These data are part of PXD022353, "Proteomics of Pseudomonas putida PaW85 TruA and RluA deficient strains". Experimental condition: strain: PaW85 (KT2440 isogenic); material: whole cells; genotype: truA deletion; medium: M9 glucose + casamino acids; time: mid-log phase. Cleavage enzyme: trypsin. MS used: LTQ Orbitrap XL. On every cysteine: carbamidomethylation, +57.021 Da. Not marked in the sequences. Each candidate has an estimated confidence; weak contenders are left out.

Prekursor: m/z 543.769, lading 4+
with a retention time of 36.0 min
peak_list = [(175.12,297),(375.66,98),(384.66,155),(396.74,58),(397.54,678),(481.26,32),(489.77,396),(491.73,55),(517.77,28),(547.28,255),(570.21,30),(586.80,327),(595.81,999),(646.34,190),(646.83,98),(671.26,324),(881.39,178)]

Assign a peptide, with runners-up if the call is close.
TESHDTPITPDGEARPHRR
ID confidence: high, 99%

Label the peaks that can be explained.
175.12 is y1; 375.66 is b7-H2O^2+; 384.66 is b7^2+; 396.74 is y6^2+; 397.54 is y10^3+; 481.26 is y8-NH3^2+; 489.77 is y8^2+; 491.73 is b9^2+; 547.28 is y9^2+; 570.21 is b5; 586.80 is y10-H2O^2+; 595.81 is y10^2+; 646.34 is y11^2+; 671.26 is b6; 881.39 is b8

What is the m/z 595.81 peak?
m/z 595.81 corresponds to y10^2+, i.e. the last 10 residues (PDGEARPHRR), charge 2+.

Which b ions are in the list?
b5, b6, b7, b8 and b9.

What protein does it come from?
tRNA (guanine-N(7)-)-methyltransferase (trmB, Q88CS7), residues 2 to 20.